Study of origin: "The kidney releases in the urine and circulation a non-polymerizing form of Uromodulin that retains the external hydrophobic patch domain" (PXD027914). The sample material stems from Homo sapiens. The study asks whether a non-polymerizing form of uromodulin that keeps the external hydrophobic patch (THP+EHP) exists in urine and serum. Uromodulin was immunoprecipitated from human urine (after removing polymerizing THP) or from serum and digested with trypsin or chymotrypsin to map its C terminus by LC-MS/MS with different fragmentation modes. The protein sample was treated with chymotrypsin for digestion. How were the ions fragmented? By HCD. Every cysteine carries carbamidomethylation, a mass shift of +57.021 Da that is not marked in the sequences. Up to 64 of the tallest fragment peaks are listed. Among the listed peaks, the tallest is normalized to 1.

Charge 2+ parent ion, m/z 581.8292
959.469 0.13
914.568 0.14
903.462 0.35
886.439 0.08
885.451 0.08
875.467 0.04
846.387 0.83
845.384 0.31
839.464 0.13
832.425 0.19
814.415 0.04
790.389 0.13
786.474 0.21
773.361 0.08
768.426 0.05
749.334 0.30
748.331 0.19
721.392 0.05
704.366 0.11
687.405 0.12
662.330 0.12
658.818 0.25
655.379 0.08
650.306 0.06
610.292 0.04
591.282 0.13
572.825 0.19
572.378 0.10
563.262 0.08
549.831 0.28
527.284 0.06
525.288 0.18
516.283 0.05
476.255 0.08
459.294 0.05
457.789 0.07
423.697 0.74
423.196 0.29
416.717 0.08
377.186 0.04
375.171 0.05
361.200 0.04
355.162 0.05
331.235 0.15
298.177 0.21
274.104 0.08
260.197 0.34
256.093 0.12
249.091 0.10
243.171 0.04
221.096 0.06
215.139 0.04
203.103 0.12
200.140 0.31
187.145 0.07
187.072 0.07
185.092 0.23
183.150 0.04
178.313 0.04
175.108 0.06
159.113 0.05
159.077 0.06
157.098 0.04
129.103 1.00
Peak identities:
185.092  b2-CH4SO
221.096  a2
243.171  y2-NH3
249.091  b2
260.197  y2
331.235  y3
377.186  b3
416.717  b7++
457.789  y8++
459.294  y4
476.255  b4
516.283  b9++
527.284  b5-CH4SO
549.831  precursor-CH4SO++
572.378  y5
572.825  precursor-H2O++
591.282  b5
687.405  y6
704.366  b6
768.426  b7-CH4SO
786.474  y7
814.415  b7-H2O
832.425  b7
839.464  b8-CH4SO
875.467  a8
885.451  b8-H2O
886.439  b8-NH3
903.462  b8
914.568  y8
What it could be: {"M(+15.99)TKVDLQAKL": "firm"}
Formula: C50H91N13O16S; Error: +0.9 ppm; Explained intensity: 36%; Cleavages seen: 8 of 9; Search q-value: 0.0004; Taxon: Homo sapiens; Stretches of unproven order: M1-T2